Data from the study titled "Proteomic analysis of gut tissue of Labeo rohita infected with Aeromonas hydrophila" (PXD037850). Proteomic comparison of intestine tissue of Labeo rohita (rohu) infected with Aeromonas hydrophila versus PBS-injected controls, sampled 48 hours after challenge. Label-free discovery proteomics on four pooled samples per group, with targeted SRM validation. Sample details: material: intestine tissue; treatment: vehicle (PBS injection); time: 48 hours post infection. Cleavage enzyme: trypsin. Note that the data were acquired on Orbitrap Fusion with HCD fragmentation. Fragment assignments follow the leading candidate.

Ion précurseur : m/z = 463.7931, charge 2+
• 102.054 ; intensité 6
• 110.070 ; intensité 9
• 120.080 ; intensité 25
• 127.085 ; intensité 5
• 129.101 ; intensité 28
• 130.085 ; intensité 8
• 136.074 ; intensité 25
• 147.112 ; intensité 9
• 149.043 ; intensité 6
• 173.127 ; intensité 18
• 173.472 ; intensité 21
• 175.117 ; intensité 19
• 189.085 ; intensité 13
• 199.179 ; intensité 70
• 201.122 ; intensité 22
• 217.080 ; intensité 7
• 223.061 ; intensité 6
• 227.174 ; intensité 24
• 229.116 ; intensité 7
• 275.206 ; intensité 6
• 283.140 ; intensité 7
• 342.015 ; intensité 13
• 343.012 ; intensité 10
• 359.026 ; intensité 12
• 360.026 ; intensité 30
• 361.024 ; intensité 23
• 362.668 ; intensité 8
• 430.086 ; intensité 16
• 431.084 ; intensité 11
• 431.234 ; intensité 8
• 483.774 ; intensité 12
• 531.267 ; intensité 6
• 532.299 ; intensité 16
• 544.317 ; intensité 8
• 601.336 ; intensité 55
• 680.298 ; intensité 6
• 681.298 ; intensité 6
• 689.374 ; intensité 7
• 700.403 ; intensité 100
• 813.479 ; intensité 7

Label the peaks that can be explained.
175.117: y1+
199.179: a2+
227.174: b2+
431.234: y3+
544.317: y4+
601.336: y5+
700.403: y6+
813.479: y7+

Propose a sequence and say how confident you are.
LIVGLQQR [0.99]

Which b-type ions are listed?
b2.

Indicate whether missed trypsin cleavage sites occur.
No.

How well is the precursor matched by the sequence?
The calculated m/z comes out at 463.7927, for an error of +0.8 ppm.

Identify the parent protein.
Olfactomedin-4-like protein (ROHU_023804, A0A498MNQ0), residues 67 to 74 (shared; other genes: 2).